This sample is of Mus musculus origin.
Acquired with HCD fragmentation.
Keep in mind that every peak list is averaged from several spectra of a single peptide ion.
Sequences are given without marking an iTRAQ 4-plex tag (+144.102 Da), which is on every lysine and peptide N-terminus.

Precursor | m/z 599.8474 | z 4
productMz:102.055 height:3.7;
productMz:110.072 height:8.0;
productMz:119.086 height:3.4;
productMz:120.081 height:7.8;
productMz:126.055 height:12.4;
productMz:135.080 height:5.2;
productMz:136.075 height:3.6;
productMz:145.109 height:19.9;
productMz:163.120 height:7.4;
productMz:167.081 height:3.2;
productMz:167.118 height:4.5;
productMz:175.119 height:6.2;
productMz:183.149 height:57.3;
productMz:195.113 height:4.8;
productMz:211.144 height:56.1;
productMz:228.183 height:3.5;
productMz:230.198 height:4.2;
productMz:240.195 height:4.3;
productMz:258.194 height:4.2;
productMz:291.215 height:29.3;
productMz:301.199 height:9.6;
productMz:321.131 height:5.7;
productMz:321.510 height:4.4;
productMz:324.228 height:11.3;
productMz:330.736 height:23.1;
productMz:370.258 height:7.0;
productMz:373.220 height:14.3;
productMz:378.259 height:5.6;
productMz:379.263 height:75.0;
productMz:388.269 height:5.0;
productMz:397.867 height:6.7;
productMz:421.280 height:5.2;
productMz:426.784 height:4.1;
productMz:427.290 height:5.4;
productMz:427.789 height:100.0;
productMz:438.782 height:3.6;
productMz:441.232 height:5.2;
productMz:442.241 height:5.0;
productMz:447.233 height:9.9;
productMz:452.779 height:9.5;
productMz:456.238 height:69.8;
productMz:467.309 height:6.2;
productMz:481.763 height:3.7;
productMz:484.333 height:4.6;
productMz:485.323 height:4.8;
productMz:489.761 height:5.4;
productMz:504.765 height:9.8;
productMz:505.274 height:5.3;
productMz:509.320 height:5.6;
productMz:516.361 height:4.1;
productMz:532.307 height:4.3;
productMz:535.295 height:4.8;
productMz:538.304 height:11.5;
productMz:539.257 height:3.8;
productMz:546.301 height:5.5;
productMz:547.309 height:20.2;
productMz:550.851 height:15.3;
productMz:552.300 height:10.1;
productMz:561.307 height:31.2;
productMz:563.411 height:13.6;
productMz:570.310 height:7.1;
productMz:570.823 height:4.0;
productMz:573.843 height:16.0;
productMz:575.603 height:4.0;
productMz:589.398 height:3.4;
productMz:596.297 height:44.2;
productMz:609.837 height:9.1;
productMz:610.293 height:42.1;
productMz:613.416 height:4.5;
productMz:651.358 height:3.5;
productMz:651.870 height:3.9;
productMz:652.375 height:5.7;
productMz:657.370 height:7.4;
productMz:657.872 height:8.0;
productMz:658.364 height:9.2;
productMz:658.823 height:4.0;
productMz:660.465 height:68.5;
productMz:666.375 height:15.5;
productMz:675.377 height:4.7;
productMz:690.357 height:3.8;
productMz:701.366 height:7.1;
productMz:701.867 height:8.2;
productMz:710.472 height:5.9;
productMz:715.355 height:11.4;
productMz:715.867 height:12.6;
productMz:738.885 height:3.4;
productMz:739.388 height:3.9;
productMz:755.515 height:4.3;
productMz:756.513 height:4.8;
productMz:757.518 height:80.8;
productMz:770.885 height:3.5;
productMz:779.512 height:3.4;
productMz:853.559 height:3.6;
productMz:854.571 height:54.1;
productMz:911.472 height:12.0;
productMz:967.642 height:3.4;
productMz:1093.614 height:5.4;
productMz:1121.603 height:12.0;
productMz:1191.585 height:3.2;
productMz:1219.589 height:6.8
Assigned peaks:
ion	m/z
y(1)	291.215
y(2)	563.411
y(3)	660.465
y(3)^2	330.736
y(4)	757.518
y(4)^2	379.263
y(5)	854.571
y(5)^2	427.789
y(6)^2	484.333
y(8)^2	589.398
b(1)	258.194
b(2)	373.220
b(4)	658.364
b(9)	1219.589
b(9)^2	610.293
b(10)^2	658.823
b(7)-H3PO4	911.472
b(7)-H3PO4^2	456.238
b(8)-H3PO4^2	504.765
b(9)-H3PO4	1121.603
b(9)-H3PO4^2	561.307
b(10)-H3PO4^2	609.837
b(11)-H3PO4^2	666.375
a(1)	230.198
a(9)	1191.585
internal PP-CO	167.118
internal PI-CO	183.149
internal PP	195.113
internal PI	211.144
internal IPL	324.228
internal PK	370.258
internal PIPL	421.280
internal PPK	467.309
Imm-E	102.055
intact tag	145.109
b(8)-H3PO4^2+i	505.274
Likeliest peptide: LDERPSS(+79.97)PIPLLPPPKK
Confidence: 0.80
Next best: LDERPS(+79.97)SPIPLLPPPKK (0.20)